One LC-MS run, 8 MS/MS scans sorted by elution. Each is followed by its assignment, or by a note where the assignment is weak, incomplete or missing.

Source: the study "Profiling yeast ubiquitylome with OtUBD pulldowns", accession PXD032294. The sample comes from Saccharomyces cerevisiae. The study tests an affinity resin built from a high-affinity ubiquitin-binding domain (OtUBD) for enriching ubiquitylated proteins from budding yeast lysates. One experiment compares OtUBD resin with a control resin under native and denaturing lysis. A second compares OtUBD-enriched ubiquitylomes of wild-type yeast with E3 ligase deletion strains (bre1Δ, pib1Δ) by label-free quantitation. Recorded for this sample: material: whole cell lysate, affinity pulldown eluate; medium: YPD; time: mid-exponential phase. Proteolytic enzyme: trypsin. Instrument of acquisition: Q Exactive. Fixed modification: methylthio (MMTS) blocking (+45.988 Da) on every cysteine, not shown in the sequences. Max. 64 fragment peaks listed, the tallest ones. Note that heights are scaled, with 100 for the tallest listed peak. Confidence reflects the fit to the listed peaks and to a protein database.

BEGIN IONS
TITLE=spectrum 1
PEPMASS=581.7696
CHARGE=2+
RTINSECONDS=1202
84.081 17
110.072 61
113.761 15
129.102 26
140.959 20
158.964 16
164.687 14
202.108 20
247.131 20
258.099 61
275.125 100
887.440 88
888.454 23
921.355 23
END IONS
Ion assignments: y8 = 921.355; K-NH3 immonium = 84.081
Leading candidate: KLDDEDGQSR (prob. 0.60)

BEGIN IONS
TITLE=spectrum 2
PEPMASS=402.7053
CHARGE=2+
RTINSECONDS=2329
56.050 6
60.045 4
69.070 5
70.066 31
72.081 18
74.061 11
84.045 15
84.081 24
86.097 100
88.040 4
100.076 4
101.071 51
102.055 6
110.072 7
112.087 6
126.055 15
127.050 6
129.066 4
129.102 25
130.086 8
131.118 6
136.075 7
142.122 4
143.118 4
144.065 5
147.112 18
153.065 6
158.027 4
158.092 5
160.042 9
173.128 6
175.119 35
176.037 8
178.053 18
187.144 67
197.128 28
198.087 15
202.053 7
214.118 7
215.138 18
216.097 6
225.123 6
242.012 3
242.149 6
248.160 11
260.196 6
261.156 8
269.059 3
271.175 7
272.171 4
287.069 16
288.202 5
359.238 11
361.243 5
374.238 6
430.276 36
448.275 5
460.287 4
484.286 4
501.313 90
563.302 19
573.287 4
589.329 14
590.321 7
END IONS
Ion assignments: none
Leading candidate: unidentified

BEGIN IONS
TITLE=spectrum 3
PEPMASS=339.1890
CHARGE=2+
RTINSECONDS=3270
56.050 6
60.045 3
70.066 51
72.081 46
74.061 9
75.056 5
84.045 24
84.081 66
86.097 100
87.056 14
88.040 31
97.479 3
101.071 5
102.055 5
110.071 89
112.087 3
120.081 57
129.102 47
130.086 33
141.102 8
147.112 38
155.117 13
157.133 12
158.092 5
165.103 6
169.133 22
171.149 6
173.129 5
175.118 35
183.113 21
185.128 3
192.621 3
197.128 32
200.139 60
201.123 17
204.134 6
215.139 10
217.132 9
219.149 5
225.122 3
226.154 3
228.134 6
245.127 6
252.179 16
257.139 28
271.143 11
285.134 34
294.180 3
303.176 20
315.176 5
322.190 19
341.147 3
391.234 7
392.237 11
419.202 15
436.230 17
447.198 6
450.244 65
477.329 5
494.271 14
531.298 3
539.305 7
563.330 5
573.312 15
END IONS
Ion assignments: none
Leading candidate: not identified

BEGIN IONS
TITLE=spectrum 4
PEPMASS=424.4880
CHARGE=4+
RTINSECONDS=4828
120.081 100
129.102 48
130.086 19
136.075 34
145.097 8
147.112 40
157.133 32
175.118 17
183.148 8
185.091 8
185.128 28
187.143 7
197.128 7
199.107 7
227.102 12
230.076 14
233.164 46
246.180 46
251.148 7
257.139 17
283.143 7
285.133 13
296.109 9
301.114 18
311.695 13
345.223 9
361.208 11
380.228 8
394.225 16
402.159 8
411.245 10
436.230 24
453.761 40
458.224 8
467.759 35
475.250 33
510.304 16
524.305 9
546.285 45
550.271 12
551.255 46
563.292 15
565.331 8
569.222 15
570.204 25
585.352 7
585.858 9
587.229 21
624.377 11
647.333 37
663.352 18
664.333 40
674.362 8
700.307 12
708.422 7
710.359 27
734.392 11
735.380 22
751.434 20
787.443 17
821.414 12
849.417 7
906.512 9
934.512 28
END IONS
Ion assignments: none
Leading candidate: unassigned

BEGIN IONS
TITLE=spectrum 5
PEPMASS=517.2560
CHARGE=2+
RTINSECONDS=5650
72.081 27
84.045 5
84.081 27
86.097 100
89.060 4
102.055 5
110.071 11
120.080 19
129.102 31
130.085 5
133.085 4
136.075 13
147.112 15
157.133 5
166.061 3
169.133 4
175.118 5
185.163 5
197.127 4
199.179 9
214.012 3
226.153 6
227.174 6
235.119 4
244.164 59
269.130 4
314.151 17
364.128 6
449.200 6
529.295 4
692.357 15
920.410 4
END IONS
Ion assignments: none
Leading candidate: unknown

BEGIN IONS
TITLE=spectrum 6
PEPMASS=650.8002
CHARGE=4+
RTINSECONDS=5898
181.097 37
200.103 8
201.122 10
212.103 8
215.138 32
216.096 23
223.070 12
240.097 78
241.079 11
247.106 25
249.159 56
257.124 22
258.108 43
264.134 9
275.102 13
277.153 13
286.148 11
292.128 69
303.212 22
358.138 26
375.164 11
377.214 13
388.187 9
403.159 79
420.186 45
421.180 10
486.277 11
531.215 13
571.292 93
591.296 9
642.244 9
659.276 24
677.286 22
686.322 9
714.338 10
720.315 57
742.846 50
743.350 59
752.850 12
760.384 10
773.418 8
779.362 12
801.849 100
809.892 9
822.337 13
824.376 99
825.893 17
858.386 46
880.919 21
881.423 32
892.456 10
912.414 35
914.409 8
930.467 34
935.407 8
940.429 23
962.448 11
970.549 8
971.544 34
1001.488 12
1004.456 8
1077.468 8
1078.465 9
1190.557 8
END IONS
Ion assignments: none
Leading candidate: no confident match

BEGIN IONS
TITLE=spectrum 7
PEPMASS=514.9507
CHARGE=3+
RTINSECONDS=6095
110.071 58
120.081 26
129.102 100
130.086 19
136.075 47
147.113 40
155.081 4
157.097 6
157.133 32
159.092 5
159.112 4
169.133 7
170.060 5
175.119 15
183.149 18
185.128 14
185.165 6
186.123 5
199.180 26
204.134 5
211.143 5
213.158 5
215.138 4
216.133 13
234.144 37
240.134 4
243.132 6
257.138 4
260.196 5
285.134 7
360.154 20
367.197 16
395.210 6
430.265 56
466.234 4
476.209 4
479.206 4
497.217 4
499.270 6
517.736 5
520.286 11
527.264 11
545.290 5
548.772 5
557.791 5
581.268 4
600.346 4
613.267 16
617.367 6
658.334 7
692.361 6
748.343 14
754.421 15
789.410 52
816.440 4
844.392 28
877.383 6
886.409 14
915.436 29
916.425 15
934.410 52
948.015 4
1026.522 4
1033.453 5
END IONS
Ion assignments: none
Leading candidate: unassigned

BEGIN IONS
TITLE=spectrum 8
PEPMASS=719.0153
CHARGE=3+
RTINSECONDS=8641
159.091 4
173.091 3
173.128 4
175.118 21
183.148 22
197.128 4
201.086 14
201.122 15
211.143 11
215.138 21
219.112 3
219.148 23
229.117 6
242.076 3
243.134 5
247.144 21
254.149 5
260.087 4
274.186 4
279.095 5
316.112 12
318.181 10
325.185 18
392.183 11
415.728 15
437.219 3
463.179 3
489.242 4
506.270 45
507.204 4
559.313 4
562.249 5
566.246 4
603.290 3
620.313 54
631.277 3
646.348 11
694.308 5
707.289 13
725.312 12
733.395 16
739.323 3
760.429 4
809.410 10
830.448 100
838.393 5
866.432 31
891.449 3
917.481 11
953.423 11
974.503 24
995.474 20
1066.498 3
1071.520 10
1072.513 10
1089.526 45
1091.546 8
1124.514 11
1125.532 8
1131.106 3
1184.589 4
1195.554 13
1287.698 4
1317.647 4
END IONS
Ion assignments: none
Leading candidate: unidentified